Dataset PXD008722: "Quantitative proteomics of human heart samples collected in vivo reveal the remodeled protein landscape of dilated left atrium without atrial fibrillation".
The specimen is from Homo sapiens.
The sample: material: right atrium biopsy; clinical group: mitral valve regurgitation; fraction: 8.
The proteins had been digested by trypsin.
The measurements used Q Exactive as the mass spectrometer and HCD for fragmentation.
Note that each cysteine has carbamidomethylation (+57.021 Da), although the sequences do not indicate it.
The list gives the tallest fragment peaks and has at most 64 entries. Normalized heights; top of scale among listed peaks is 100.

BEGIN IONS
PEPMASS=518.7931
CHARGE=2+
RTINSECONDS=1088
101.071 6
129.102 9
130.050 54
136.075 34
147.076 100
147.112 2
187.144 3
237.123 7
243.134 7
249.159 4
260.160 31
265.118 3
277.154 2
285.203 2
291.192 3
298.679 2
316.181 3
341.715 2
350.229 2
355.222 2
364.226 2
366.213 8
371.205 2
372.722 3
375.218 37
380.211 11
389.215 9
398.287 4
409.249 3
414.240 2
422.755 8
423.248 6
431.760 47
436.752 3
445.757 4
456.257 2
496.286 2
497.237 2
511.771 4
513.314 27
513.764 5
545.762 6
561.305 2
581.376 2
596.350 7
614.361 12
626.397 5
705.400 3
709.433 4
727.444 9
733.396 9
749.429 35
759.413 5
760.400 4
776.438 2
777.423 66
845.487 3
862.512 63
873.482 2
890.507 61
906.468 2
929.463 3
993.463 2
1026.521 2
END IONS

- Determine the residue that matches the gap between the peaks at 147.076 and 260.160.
  Measured gap 113.084 versus residue mass 113.084: a match to leucine or isoleucine (L/I).

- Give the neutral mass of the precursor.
  By the relation M = (m/z − 1.00728) × 2, M is 1035.572 Da.

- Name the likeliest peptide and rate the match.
  RKLDTYLQ
Probability correct: 99%

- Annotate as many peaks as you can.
  y1	147.08
y2	260.16
b2	285.20
b3	398.29
b4	513.31
b5	614.36
b6	777.42
b6^2+	389.22
b7	890.51
b7^2+	445.76
y1-NH3	130.05
y2-NH3	243.13
b4-NH3	496.29
b5-H2O	596.35
b5-H2O^2+	298.68
b6-H2O	759.41
b6-NH3	760.40
b6-H2O^2+	380.21
b7-NH3	873.48
b7-H2O^2+	436.75
a6	749.43
a7	862.51
internal TY-CO	237.12
internal YL-CO	249.16
internal TY	265.12
internal YL	277.15
imm(Q)	101.07
imm(Y)	136.08

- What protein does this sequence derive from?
  Glycogenin-1 (GYG1, P46976), residues 343 to 350.

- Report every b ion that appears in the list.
  b2, b3, b4, b5, b6 and b7.

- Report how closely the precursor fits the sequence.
  The calculated value is m/z 518.7929, and the resulting error is +0.3 ppm.